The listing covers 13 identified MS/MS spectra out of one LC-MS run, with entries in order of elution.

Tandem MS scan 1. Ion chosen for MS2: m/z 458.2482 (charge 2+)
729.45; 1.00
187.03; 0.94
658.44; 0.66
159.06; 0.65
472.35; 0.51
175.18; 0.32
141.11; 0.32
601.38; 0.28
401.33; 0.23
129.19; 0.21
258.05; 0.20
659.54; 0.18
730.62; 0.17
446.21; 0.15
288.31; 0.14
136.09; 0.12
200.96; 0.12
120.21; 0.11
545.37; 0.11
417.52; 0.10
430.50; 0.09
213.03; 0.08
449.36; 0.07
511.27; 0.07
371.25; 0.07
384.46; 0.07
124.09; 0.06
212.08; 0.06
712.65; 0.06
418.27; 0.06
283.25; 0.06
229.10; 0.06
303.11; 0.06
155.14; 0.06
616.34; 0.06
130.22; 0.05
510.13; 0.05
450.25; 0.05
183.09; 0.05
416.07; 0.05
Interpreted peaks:
175.18	y1 +R
288.31	y2 +L
401.33	y3 +L
472.35	y4 +A
601.38	y5 +E
658.44	y6 +G
729.45	y7 +A
187.03	b2 +GE
258.05	b3 +A
159.06	a2
449.36	precursor-H2O++
659.54	y6 isotope
730.62	y7 isotope
Candidate peptides:
1. GEAGEALLR (99%)
Precursor error: -0.3 ppm; Protein's organism: Methylorubrum extorquens

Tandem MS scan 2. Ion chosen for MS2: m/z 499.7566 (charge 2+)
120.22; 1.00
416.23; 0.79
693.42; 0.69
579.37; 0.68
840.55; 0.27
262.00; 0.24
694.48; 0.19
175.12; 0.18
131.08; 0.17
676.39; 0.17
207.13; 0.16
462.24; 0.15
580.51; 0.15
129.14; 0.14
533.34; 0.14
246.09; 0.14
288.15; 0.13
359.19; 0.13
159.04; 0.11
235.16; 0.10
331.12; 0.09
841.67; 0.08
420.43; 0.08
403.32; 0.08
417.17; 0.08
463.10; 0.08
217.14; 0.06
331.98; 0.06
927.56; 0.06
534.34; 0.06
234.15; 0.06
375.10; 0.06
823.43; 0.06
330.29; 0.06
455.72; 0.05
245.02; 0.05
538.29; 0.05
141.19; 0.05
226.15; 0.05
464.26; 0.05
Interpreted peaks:
175.12	y1 +R
246.09	y2 +A
359.19	y3 +L
416.23	y4 +G
579.37	y5 +Y
693.42	y6 +N
840.55	y7 +F
927.56	y8 +S
159.04	b2 +AS
676.39	y6-NH3
823.43	y7-NH3
141.19	b2-H2O
288.15	b3-H2O
131.08	a2
120.22	Imm-F
417.17	y4 isotope
580.51	y5 isotope
694.48	y6 isotope
841.67	y7 isotope
Candidate peptides:
1. ASFNYGLAR (99%)
Precursor error: +0.5 ppm; Protein's organism: Methylorubrum extorquens

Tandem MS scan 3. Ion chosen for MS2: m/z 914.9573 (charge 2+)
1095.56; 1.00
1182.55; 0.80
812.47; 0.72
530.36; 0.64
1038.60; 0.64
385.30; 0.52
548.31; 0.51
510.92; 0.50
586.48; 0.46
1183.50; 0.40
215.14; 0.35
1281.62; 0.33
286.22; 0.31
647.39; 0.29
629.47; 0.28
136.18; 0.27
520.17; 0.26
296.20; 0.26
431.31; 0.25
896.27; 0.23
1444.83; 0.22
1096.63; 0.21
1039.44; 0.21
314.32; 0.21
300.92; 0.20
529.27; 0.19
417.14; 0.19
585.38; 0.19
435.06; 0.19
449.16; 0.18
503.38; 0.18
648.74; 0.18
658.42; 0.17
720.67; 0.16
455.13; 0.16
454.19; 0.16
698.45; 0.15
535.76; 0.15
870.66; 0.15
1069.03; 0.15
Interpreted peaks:
586.48	y5
812.47	y7 +PE
1038.60	y9 +PE
1095.56	y10 +G
1182.55	y11 +S
1281.62	y12 +V
1444.83	y13 +Y
314.32	b3 +VTL
385.30	b4 +A
548.31	b5 +Y
647.39	b6 +V
698.45	y6-NH3
510.92	y9-H2O++
296.20	b3-H2O
530.36	b5-H2O
629.47	b6-H2O
870.66	b9-H2O
286.22	a3
136.18	Imm-Y
1039.44	y9 isotope
1183.50	y11 isotope
Candidate peptides:
1. VTLAYVSGPEPEPDQAR (99%)
Precursor error: -0.1 ppm

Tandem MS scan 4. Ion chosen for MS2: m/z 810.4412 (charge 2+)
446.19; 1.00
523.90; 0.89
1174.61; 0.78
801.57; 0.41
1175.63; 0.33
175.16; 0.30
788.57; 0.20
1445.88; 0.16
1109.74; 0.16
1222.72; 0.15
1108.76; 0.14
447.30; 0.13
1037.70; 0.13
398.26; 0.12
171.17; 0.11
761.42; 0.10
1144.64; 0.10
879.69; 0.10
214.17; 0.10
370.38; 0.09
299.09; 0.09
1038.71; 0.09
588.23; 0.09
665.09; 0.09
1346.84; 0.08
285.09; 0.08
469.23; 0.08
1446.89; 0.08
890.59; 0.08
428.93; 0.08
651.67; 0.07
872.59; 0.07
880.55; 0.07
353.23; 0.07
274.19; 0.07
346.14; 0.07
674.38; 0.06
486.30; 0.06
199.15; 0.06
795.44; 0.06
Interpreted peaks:
175.16	y1 +R
274.19	y2 +V
446.19	y4 +AT
674.38	y6 +LD
761.42	y7 +S
890.59	y8 +E
523.90	y9++ +R
199.15	b2 +VV
346.14	b3 +F
1174.61	b10
1346.84	b12 +AT
1445.88	b13 +V
872.59	y8-H2O
1144.64	y10-NH3
171.17	a2
801.57	precursor-H2O++
447.30	y4 isotope
1175.63	b10 isotope
1446.89	b13 isotope
Candidate peptides:
1. VVFLDRESLDATVR (99%)
Precursor error: -0.0 ppm

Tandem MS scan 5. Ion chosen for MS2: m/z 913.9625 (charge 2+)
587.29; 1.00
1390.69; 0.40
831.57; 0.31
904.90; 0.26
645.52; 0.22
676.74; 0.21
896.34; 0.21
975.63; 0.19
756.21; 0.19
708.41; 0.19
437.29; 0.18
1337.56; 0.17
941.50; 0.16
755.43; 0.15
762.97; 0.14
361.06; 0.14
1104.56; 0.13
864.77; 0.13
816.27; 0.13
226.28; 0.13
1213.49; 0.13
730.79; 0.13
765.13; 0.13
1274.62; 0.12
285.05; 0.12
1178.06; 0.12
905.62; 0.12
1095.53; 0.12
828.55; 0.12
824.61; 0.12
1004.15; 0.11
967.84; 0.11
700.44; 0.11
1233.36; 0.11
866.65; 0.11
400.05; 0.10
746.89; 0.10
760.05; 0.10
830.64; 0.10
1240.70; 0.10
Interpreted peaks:
361.06	y3 +GER
587.29	y5 +PE
700.44	y6 +I
828.55	y7 +Q
975.63	y8 +F
645.52	y11++ +SNL
1390.69	y12 +T
437.29	b3 +LWH
1240.70	b10
1337.56	b11 +P
904.90	precursor-H2O++
Candidate peptides:
1. LWHTSNLFQIPEGER (99%)
Precursor error: -0.4 ppm; Protein's organism: Methylorubrum extorquens

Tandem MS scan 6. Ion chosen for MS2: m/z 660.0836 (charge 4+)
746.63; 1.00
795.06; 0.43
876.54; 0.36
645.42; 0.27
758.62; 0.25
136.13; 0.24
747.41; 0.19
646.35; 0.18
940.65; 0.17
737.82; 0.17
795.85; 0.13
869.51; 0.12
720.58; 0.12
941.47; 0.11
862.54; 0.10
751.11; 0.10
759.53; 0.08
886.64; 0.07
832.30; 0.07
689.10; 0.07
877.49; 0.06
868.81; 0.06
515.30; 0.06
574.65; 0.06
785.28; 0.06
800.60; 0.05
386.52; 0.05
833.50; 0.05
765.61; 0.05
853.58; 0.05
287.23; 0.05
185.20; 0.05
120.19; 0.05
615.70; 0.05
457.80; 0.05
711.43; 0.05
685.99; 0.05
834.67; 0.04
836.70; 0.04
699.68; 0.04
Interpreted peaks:
645.42	y6
758.62	y7 +I
886.64	y8 +Q
746.63	b13++
795.06	b14++ +P
876.54	b15++ +Y
940.65	b16++ +Q
869.51	y8-NH3
862.54	a7
737.82	b13-H2O++ or b13-NH3++
136.13	Imm-Y
759.53	y7 isotope
Candidate peptides:
1. GYLEDRRPNSMGDPYQIASQVLK (90%)
Precursor error: +1.4 ppm

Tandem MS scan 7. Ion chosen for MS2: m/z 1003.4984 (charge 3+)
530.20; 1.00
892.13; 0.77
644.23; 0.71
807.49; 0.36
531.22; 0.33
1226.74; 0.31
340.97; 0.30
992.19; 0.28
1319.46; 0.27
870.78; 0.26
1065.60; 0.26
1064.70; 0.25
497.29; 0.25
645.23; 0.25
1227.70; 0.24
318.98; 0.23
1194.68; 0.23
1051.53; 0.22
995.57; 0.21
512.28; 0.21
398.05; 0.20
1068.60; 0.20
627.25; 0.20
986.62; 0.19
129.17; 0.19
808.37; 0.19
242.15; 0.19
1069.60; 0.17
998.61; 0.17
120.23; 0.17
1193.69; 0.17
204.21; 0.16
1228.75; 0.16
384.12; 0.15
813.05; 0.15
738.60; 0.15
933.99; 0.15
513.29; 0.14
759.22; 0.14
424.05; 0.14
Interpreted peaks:
204.21	y2 +GK
318.98	y3 +D
530.20	y5 +PN
644.23	y6 +N
807.49	y7 +Y
1064.70	y10 +GSL
1193.69	y11 +E
892.13	y17++
242.15	b2 +KL
340.97	b3 +V
398.05	b4 +G
497.29	b5 +V
738.60	b7 +QI
1068.60	b10 +MQA
1226.74	b12 +GT
129.17	y1-H2O
512.28	y5-H2O
627.25	y6-NH3
1051.53	b10-NH3
120.23	Imm-F
531.22	y5 isotope
645.23	y6 isotope
808.37	y7 isotope
1227.70	b12 isotope
Candidate peptides:
1. KLVGVQIMQAGTPSSNGFEGSLYNPNDGK (99%)
Precursor error: +0.8 ppm; Protein's organism: Methylorubrum extorquens

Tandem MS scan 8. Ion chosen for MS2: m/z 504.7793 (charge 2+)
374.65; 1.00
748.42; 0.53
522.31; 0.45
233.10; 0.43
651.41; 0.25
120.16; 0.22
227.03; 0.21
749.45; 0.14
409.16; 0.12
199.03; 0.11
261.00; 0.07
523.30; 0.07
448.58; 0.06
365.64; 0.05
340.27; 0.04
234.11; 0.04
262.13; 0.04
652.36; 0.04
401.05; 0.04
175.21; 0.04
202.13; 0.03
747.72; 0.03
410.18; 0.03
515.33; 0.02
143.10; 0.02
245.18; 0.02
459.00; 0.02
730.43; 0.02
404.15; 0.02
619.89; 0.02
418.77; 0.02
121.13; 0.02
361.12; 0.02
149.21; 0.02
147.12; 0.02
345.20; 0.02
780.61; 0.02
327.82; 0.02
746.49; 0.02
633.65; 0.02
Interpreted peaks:
175.21	y1 +R
409.16	y3 +FS
522.31	y4 +L
651.41	y5 +E
748.42	y6 +P
374.65	y6++
261.00	b2 +LF
245.18	y2-NH3
340.27	b3-H2O
233.10	a2
120.16	Imm-F
410.18	y3 isotope
523.30	y4 isotope
652.36	y5 isotope
749.45	y6 isotope
Candidate peptides:
1. LFPELFSR (99%)
Precursor error: +0.0 ppm; Protein's organism: Methylorubrum extorquens

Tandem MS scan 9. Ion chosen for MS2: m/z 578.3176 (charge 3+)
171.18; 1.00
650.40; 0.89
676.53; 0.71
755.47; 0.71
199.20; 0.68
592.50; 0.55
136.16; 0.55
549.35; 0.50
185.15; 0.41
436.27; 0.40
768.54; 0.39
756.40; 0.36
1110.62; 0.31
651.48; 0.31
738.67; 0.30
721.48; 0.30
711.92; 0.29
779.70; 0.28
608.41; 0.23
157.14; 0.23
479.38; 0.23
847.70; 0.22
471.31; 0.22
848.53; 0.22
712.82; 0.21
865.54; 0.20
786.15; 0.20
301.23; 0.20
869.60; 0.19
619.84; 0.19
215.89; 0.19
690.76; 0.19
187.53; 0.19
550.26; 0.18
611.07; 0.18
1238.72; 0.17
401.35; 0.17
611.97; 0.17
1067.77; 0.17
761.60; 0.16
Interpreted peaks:
436.27	y3 +NFR
549.35	y4 +L
650.40	y5 +T
865.54	y7 +SQ
755.47	b8
157.14	y1-H2O
592.50	b7 or b12++
136.16	Imm-Y
550.26	y4 isotope
651.48	y5 isotope
756.40	b8 isotope
Candidate peptides:
1. LPGPGAVYISQTLNFR (90%)
Precursor error: +0.1 ppm; Protein's organism: Methylorubrum extorquens

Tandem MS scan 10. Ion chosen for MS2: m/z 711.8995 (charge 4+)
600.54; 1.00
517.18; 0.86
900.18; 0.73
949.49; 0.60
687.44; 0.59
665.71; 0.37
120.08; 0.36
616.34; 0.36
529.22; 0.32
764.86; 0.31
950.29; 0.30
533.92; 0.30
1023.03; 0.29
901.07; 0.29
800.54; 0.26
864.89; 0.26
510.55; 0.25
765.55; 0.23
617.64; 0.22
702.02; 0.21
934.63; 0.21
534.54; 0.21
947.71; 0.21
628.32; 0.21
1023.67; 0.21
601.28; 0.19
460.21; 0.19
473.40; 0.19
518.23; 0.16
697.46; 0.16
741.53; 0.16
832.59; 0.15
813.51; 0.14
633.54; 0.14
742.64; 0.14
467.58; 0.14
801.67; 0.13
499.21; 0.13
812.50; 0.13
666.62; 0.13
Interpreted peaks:
460.21	y4
517.18	y5 +G
616.34	y6 +V
687.44	y7 +A
800.54	y8 +I
947.71	y9 +F
934.63	b8
665.71	b12++
764.86	b14++ +AQ
510.55	b14+++
864.89	b16++ +AQ
900.18	b17++ +A
600.54	b17+++
949.49	b18++ +V
633.54	b18+++
1023.03	b19++ +F
120.08	Imm-F
801.67	y8 isotope
Candidate peptides:
1. RLTFSTDLKPAVAQAQAVFIAVGTPSR (99%)
Precursor error: +1.1 ppm

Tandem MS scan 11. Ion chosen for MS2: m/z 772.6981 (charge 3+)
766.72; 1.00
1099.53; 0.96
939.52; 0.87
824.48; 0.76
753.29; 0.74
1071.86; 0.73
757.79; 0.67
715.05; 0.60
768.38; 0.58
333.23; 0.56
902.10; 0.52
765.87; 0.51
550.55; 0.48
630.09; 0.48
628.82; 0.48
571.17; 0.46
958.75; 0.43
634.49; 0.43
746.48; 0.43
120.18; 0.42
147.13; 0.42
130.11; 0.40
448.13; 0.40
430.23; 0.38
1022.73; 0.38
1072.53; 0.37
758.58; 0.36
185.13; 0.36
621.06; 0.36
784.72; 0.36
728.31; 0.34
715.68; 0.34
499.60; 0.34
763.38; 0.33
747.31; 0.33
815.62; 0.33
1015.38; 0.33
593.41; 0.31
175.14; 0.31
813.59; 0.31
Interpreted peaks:
147.13	y1 +K
333.23	y2 +W
448.13	y3 +D
753.29	y6 +GTF
824.48	y7 +A
939.52	y8 +D
1099.53	y9 +C(+57.02)
746.48	b8
766.72	precursor-H2O+++
120.18	Imm-F
Candidate peptides:
1. FLGGSGQVIGGMIC(+57.02)DAGTFDWK (90%)
Precursor error: +0.4 ppm

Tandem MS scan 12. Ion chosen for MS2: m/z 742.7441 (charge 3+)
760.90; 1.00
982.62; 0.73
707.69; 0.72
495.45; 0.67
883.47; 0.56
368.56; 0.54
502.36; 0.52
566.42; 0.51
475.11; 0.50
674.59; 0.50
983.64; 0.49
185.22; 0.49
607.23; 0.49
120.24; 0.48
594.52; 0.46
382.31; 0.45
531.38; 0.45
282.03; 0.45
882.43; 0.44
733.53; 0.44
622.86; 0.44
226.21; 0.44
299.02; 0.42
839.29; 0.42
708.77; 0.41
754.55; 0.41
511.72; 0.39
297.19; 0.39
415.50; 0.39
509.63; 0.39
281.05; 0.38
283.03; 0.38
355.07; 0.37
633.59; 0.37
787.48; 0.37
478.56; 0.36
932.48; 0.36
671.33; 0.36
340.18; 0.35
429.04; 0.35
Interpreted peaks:
607.23	y7
754.55	y8 +F
883.47	y9 +E
982.62	y10 +V
226.21	b3 +GPA
594.52	b7
707.69	b8 +L
932.48	b10 +PQ
566.42	b13++ +GAA
622.86	b14++ +L
839.29	b18++
120.24	Imm-F
708.77	b8 isotope
983.64	y10 isotope
Candidate peptides:
1. GPALAALLPQGAALVEFGSGSTAK (90%)
Precursor error: +2.2 ppm

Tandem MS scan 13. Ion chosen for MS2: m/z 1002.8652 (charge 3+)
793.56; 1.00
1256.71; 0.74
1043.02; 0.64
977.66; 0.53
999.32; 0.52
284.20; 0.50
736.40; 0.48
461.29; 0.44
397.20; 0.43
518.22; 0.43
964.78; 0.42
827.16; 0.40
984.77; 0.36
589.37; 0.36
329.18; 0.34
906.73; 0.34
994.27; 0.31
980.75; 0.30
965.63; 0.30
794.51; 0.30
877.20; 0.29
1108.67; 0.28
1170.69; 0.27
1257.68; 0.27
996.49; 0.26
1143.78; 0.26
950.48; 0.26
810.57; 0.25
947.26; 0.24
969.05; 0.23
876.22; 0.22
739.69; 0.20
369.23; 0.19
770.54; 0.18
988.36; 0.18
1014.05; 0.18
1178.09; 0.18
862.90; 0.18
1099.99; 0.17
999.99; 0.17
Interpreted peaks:
461.29	y4
518.22	y5 +G
589.37	y6 +A
736.40	y7 +F
793.56	y8 +G
397.20	y8++
906.73	y9 +I
977.66	y10 +A
1108.67	y11 +M
876.22	y17++
1143.78	b10
770.54	b14++
827.16	b15++ +L
950.48	b17++ +VF
1256.71	b11 or y24++
794.51	y8 isotope
Candidate peptides:
1. RQPIEGSEFVLPADLVFMAIGFAGSVQK (90%)
Precursor error: +1.8 ppm

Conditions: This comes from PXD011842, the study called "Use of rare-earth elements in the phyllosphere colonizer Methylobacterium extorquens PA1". Biological source: Methylorubrum extorquens PA1. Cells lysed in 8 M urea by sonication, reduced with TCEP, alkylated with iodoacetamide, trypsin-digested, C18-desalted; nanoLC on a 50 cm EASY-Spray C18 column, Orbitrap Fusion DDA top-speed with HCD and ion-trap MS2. Sample conditions: strain: PA1; material: bacterial cells. The protein sample was treated with trypsin for digestion. Acquisition: HCD on Orbitrap Fusion. Fragments were measured at unit resolution, so match them within 0.5 m/z.